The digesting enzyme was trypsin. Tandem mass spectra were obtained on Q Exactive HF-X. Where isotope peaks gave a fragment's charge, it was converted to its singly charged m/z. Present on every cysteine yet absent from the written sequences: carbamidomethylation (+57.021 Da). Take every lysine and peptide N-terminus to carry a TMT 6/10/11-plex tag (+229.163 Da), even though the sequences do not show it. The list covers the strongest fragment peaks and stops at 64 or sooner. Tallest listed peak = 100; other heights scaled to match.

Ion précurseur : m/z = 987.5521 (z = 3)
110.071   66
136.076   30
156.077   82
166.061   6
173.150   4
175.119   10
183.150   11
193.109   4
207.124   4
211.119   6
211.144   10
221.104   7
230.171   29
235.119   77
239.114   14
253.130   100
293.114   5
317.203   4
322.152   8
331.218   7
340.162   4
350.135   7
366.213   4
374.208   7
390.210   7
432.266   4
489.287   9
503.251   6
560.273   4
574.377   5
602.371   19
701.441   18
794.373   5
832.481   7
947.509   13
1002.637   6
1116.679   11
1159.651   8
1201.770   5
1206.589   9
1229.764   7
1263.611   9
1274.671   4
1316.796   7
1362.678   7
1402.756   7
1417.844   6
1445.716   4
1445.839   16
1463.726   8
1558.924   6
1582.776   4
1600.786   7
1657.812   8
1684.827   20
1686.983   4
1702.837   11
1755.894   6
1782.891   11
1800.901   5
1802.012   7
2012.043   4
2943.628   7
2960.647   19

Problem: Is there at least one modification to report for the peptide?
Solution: No modifications to list.

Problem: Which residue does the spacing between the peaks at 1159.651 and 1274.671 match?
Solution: The interval measures 115.020 and matches aspartate (D), residue mass 115.027.

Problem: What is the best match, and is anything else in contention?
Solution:
#1 SSQLKNLSELQDTSLQQLVSQR (high)

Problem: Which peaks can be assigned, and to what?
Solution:
  175.119 y1+ +R
  390.210 y3+ +SQ
  1159.651 y10+
  1274.671 y11+ +D
  317.203 b1+ +S
  1002.637 b5+
  1116.679 b6+ +N
  1229.764 b7+ +L
  1316.796 b8+ +S
  1445.839 b9+ +E
  1558.924 b10+ +L
  1686.983 b11+ +Q
  1802.012 b12+ +D
  1201.770 a7+
  1417.844 a9+
  2960.647 precursor+
  230.171 cleaved tag